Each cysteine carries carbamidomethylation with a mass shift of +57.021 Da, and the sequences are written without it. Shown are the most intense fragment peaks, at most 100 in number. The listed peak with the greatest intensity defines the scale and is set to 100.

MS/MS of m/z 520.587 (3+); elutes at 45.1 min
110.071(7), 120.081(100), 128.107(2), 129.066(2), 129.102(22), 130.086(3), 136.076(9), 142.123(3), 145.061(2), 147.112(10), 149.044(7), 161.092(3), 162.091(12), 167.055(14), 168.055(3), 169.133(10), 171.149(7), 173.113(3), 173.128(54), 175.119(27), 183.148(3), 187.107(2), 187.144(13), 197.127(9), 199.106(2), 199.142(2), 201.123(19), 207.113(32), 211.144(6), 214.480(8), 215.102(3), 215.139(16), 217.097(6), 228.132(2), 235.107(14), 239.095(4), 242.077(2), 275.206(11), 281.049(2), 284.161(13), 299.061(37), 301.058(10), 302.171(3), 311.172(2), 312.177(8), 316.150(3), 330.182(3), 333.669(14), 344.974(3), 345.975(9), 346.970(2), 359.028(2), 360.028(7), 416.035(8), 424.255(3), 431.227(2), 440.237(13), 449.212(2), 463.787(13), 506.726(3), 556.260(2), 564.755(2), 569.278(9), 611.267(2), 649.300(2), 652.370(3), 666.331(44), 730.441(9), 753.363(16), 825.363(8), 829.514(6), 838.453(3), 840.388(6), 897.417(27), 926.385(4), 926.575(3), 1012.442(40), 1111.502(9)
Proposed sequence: FSLTVDGSSPEQHR
Confidence: secure
PTMs: none; Calculated monoisotopic mass: 1558.7376 Da; Share of listed intensity explained: 64%; Bonds covered: 11 of 13; Protein: Complement component C3 (DPMN_128616, A0A9D4H4B5); Position in protein: 386-399; Protein's organism: Dreissena polymorpha
Labelled peaks: 175.119 y1 +R; 312.177 y2 +H; 440.237 y3 +Q; 569.278 y4 +E; 666.331 y5 +P; 333.669 y5++; 753.363 y6 +S; 840.388 y7 +S; 897.417 y8 +G; 449.212 y8++; 1012.442 y9 +D; 506.726 y9++; 1111.502 y10 +V; 556.260 y10++; 235.107 b2 +FS; 649.300 y5-NH3; 217.097 b2-H2O; 330.182 b3-H2O; 431.227 b4-H2O; 207.113 a2; 145.061 GS internal; 173.128 SL-CO internal; 187.107 VD-CO internal; 187.144 LT-CO internal; 197.127 LT-H2O internal; 201.123 SL internal; 215.102 VD internal; 215.139 LT internal; 284.161 SLT-H2O internal; 302.171 SLT internal; 316.150 TVD internal; 110.071 H immonium; 120.081 F immonium

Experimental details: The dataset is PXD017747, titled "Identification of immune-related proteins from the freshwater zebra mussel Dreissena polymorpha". Sample organism: Dreissena polymorpha. Protease for the digest: trypsin. The peptides were measured on Q Exactive HF.